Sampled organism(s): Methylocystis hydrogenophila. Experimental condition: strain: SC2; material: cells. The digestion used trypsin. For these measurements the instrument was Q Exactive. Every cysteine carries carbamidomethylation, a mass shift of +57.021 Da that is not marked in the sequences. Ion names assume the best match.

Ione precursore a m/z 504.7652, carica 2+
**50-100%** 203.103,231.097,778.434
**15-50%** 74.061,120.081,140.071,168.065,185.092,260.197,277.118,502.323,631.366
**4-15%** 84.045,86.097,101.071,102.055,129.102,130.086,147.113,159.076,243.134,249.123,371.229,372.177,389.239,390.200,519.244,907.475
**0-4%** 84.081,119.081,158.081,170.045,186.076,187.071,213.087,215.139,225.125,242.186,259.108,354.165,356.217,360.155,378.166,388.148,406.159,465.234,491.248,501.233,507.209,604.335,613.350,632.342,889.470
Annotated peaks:
74.061 → a1
84.045 → immonium E-H2O
84.081 → immonium K-NH3
86.097 → immonium L/I
102.055 → immonium E
120.081 → immonium F
129.102 → y1-H2O
130.086 → y1-NH3
147.113 → y1
203.103 → a2
213.087 → b2-H2O
215.139 → EI-CO internal
225.125 → EI-H2O internal
231.097 → b2
242.186 → y2-H2O
243.134 → EI internal
249.123 → EF-CO internal
259.108 → EF-H2O internal
260.197 → y2
277.118 → EF internal
354.165 → EIE-H2O internal
356.217 → IEL internal
360.155 → b3-H2O
371.229 → y3-H2O
372.177 → EIE internal
378.166 → b3
388.148 → EFE-H2O internal
389.239 → y3
390.200 → FEI internal
406.159 → EFE internal
502.323 → y4
507.209 → b4
519.244 → EFEI internal
613.350 → y5-H2O
631.366 → y5
778.434 → y6
889.470 → y7-H2O
907.475 → y7
Top candidate: TEFEIELK 99%
Mods: none | Chemical formula: C46H73N9O16 | Theoretical neutral mass: 1007.5175 Da | Share of listed intensity explained: 85% | Backbone bonds with an ion: 7 of 7